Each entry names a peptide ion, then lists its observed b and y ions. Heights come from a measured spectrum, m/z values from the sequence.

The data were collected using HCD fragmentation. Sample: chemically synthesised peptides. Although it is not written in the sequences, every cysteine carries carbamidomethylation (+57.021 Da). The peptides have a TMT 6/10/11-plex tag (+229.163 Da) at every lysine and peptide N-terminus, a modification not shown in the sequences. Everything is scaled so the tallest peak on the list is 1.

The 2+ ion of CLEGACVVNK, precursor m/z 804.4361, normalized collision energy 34
376.2757, 0.62 (y1)
390.2009, 1.00 (b1)
490.3187, 0.76 (y2)
503.2849, 0.38 (b2)
589.3871, 0.45 (y3)
632.3275, 0.57 (b3)
688.4555, 0.16 (y4)
689.3490, 0.23 (b4)
760.3861, 0.28 (b5)
848.4861, 0.19 (y5)
919.5233, 0.07 (y6)
920.4167, 0.29 (b6)
976.5447, 0.27 (y7)
1019.4852, 0.21 (b7)
1105.5873, 0.13 (y8)
1118.5536, 0.16 (b8)
1218.6714, 0.11 (y9)
1232.5964, 0.06 (b9)

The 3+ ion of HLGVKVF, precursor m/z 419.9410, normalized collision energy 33
166.0863, 0.13 (y1)
184.1182, 0.07 (b1++)
240.6602, 0.13 (b2++)
265.1547, 0.12 (y2)
269.1710, 0.58 (b3++)
318.7052, 0.16 (b4++)
367.2291, 0.91 (b1)
480.3132, 0.11 (b2)
497.3341, 1.00 (b5++)
537.3347, 0.58 (b3)
546.8683, 0.09 (b6++)
622.4125, 0.32 (y3)
636.4031, 0.07 (b4)
721.4810, 0.05 (y4)
778.5024, 0.09 (y5)

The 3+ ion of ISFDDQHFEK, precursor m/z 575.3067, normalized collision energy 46
343.2543, 0.53 (b1)
376.2757, 0.62 (y1)
395.2265, 0.05 (y4++)
430.2863, 0.50 (b2)
505.3183, 0.69 (y2)
577.3547, 0.21 (b3)
652.3867, 0.77 (y3)
692.3817, 0.58 (b4)
789.4457, 0.09 (y4)
807.4086, 1.00 (b5)
935.4672, 0.19 (b6)

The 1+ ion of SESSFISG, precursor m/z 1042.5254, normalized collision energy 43
317.2022, 0.32 (b1)
446.2448, 0.52 (b2)
533.2769, 0.50 (b3)
620.3089, 1.00 (b4)
767.3773, 0.72 (b5)
880.4614, 0.20 (b6)
967.4934, 0.07 (b7)